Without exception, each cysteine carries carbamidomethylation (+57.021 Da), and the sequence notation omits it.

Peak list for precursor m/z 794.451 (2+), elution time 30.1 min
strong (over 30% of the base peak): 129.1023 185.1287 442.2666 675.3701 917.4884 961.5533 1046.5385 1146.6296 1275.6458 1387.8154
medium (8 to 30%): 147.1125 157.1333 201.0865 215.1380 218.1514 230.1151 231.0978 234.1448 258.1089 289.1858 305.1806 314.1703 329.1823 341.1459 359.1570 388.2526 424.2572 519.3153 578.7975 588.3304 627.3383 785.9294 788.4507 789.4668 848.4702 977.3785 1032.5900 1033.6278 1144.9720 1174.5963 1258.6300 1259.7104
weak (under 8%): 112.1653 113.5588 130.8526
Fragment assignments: 129.1023 y1-18, 147.1125 y1, 201.0865 b2, 234.1448 y2, 305.1806 y3, 314.1703 int ALE, 329.1823 b3, 424.2572 b4-18, 442.2666 b4, 519.3153 y5, 627.3383 b6, 785.9294 precursor-17^2, 848.4702 y8, 961.5533 y9, 1032.5900 y10, 1146.6296 y11, 1259.7104 y12, 1387.8154 y13
Proposed sequence: AEKINALETVTIASK
Confidence in the match: 0.99
Calculated monoisotopic mass: 1586.8879 Da | Matched intensity: 49% | Cleavages seen: 10 of 14 | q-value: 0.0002

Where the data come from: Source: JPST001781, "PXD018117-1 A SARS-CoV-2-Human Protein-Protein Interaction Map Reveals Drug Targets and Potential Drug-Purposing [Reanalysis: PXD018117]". Cleavage enzyme: trypsin. Spectra from Q Exactive Plus.